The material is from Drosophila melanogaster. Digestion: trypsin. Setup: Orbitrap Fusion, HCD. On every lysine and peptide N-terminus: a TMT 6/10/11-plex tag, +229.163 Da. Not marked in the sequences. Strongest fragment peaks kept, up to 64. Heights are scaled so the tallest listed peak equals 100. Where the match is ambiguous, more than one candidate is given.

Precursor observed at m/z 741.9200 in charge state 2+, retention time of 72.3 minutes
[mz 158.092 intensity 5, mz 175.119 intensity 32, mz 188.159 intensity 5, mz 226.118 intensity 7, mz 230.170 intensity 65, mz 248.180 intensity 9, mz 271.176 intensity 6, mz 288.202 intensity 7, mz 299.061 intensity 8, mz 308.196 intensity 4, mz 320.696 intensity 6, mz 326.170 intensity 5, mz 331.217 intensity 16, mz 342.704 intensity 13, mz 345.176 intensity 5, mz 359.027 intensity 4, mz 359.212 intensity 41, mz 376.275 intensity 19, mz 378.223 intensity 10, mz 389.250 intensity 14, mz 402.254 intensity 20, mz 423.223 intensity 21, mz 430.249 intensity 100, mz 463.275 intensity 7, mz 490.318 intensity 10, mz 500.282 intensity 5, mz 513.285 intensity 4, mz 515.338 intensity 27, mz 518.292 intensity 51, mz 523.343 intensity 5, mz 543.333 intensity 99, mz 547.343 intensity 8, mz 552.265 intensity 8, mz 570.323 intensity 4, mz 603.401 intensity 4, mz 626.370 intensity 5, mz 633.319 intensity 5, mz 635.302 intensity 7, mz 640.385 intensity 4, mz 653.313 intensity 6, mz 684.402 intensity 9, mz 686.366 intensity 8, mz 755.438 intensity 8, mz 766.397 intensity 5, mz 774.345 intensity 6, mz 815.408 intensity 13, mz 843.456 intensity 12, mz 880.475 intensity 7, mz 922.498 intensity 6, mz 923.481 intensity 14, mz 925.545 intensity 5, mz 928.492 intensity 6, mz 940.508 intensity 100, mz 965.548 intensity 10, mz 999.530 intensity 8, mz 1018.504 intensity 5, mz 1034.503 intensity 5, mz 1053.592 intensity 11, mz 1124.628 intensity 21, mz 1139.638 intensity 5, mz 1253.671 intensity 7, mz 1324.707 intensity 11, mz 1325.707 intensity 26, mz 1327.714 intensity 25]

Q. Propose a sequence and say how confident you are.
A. EAIPPLDETIR
Match confidence: 99%

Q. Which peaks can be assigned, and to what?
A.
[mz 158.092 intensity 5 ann y1-NH3+, mz 175.119 intensity 32 ann y1+, mz 188.159 intensity 5 ann unknown, mz 226.118 intensity 7 ann unknown, mz 230.170 intensity 65 ann cleaved tag, mz 248.180 intensity 9 ann unknown, mz 271.176 intensity 6 ann y2-NH3+, mz 288.202 intensity 7 ann y2+, mz 299.061 intensity 8 ann unknown, mz 308.196 intensity 4 ann IPP internal, mz 320.696 intensity 6 ann unknown, mz 326.170 intensity 5 ann PLD internal, mz 331.217 intensity 16 ann a1+, mz 342.704 intensity 13 ann unknown, mz 345.176 intensity 5 ann unknown, mz 359.027 intensity 4 ann unknown, mz 359.212 intensity 41 ann b1+, mz 376.275 intensity 19 ann unknown, mz 378.223 intensity 10 ann unknown, mz 389.250 intensity 14 ann y3+, mz 402.254 intensity 20 ann a2+, mz 423.223 intensity 21 ann PPLD internal, mz 430.249 intensity 100 ann b2+, mz 463.275 intensity 7 ann unknown, mz 490.318 intensity 10 ann unknown, mz 500.282 intensity 5 ann y4-H2O+, mz 513.285 intensity 4 ann unknown, mz 515.338 intensity 27 ann a3+, mz 518.292 intensity 51 ann y4+, mz 523.343 intensity 5 ann unknown, mz 543.333 intensity 99 ann b3+, mz 547.343 intensity 8 ann unknown, mz 552.265 intensity 8 ann PPLDE internal, mz 570.323 intensity 4 ann unknown, mz 603.401 intensity 4 ann unknown, mz 626.370 intensity 5 ann unknown, mz 633.319 intensity 5 ann y5+, mz 635.302 intensity 7 ann unknown, mz 640.385 intensity 4 ann b4+, mz 653.313 intensity 6 ann PPLDET internal, mz 684.402 intensity 9 ann unknown, mz 686.366 intensity 8 ann unknown, mz 755.438 intensity 8 ann unknown, mz 766.397 intensity 5 ann unknown, mz 774.345 intensity 6 ann unknown, mz 815.408 intensity 13 ann unknown, mz 843.456 intensity 12 ann y7+, mz 880.475 intensity 7 ann unknown, mz 922.498 intensity 6 ann y8-H2O+, mz 923.481 intensity 14 ann y8-NH3+, mz 925.545 intensity 5 ann unknown, mz 928.492 intensity 6 ann unknown, mz 940.508 intensity 100 ann y8+, mz 965.548 intensity 10 ann b7+, mz 999.530 intensity 8 ann unknown, mz 1018.504 intensity 5 ann unknown, mz 1034.503 intensity 5 ann unknown, mz 1053.592 intensity 11 ann y9+, mz 1124.628 intensity 21 ann y10+, mz 1139.638 intensity 5 ann unknown, mz 1253.671 intensity 7 ann unknown, mz 1324.707 intensity 11 ann unknown, mz 1325.707 intensity 26 ann unknown, mz 1327.714 intensity 25 ann unknown]